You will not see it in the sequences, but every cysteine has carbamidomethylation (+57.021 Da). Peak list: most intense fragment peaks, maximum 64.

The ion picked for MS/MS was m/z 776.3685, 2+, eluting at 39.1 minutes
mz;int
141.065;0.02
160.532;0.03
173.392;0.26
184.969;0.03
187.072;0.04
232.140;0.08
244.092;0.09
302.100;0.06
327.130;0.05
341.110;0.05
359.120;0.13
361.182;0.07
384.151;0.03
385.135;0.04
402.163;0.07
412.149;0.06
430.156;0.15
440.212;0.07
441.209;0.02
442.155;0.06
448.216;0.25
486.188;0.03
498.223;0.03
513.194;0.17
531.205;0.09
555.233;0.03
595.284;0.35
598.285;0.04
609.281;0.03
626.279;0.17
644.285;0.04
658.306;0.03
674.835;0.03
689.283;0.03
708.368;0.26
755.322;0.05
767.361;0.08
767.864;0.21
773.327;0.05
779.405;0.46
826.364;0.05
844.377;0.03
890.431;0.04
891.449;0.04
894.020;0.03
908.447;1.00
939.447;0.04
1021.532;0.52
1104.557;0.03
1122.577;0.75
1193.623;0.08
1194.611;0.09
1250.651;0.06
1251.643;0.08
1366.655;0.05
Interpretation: ADDGATIEALFSEGR
Chance of being right: 99%
Other contenders: nothing close
PTMs: none | Molecular formula: C65H102N18O26 | Theoretical neutral mass: 1550.7213 Da | Precursor mass error: +0.8 ppm | Share of listed intensity explained: 79% | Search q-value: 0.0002 | Source protein: Acetate--CoA ligase (acsA2, A0A0D8FRT3) | Species: Ferrimicrobium acidiphilum | Observed mass: 1550.722 Da | Order taken from the database: A1-D2, G14-R15
Fragment ions:
b2	187.07
y2	232.14
DGA internal	244.09
b3	302.10
b4-H2O	341.11
b4	359.12
y3	361.18
a5	402.16
b5-H2O	412.15
b5	430.16
y4	448.22
b6-H2O	513.19
b6	531.21
y5	595.28
b7-H2O	626.28
b7	644.29
y6	708.37
b8-H2O	755.32
prec-H2O²⁺	767.36
b8	773.33
y7	779.41
b9-H2O	826.36
b9	844.38
y8-H2O	890.43
y8	908.45
b10-H2O	939.45
y9	1021.53
y10	1122.58
y11	1193.62
y12	1250.65

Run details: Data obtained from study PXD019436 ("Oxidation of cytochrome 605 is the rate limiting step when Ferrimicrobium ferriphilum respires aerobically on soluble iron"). Sample organism: Ferrimicrobium acidiphilum DSM 19497. Cleaved with trypsin. Fragmentation by HCD; spectra measured on Orbitrap Fusion.